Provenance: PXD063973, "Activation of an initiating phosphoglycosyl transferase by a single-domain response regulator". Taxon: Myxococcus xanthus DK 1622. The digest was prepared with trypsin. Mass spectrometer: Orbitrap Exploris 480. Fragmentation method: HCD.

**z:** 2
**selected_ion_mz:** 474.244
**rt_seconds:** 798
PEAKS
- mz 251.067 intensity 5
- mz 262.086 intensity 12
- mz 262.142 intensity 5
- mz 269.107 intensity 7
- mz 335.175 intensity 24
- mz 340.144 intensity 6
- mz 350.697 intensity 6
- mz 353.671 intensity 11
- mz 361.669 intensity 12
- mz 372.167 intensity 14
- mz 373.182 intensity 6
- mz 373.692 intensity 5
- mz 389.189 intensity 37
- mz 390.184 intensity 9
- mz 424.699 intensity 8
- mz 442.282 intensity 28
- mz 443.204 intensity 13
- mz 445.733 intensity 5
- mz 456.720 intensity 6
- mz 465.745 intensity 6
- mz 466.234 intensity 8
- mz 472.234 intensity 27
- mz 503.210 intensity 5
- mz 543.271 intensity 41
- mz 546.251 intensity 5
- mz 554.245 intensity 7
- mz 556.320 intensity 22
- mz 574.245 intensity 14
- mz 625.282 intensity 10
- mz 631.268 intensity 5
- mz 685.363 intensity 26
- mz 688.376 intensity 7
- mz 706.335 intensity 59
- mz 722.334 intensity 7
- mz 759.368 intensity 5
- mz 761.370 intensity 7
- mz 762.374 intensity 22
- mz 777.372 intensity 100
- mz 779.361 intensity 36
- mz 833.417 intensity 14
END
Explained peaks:
335.175,y3
472.234,y4
543.271,y5
706.335,y6
353.671,y6(2+)
777.372,y7
389.189,y7(2+)
445.733,y8(2+)
269.107,int. HM
340.144,int. AHM
372.167,int. YAH
443.204,int. AYAH
503.210,int. YAHM
Best hit: GLAYAHMGK, 99%
Mods: none | Formula: C42H66N12O11S | Theoretical neutral mass: 946.4695 Da | Cleavages seen: 6 of 8 | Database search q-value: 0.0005 | Source protein: Alkaline phosphatase (MXAN_1389, Q1DCH7) | Residues: 486-494 | Observed mass: 946.473 Da